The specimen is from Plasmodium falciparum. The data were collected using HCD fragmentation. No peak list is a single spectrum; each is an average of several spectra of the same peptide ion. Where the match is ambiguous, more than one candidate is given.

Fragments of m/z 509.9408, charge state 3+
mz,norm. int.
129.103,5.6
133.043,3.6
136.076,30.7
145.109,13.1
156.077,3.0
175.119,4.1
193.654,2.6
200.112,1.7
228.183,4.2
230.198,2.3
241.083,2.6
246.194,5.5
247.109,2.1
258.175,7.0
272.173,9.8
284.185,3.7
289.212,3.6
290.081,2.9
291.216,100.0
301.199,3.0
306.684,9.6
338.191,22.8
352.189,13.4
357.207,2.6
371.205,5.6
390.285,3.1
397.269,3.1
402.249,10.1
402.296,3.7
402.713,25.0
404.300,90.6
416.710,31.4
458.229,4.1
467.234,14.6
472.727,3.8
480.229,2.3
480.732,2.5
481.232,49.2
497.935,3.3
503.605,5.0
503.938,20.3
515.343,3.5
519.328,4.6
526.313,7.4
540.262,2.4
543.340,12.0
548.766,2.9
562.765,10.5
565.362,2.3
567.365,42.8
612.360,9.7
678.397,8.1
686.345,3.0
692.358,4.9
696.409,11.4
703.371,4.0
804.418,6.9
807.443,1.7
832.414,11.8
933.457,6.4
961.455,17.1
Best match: [+144.1021]-RIEC[+57.0215]EEYLK[+144.1021] (0.99)
Modified residues: an iTRAQ 4-plex tag on the N-terminus, carbamidomethylation on C4 and an iTRAQ 4-plex tag on K9
Calculated monoisotopic mass: 1526.8006 Da
Order not fixed by the main ion series: R1-E3
Matched peaks:
- 291.216: y1
- 404.300: y2
- 481.232: b6++
- 567.365: y3
- 416.710: b5++
- 136.076: immonium Y
- 503.938: parent-H2O+++
- 961.455: b6
- 352.189: b4++
- 145.109: tag ion
- 543.340: b3
- 832.414: b5
- 696.409: y4
- 562.765: b7++
- 272.173: b3++
- 678.397: y4-H2O
- 526.313: b3-NH3
- 804.418: a5
- 933.457: a6
- 703.371: b4
- 284.185: y3++
- 133.043: immonium C(cam)
- 515.343: a3
- 397.269: b2-NH3
- 686.345: b4-NH3
- 290.081: int EC[+57.0215]
- 548.766: y7-H2O++
- 807.443: y5-H2O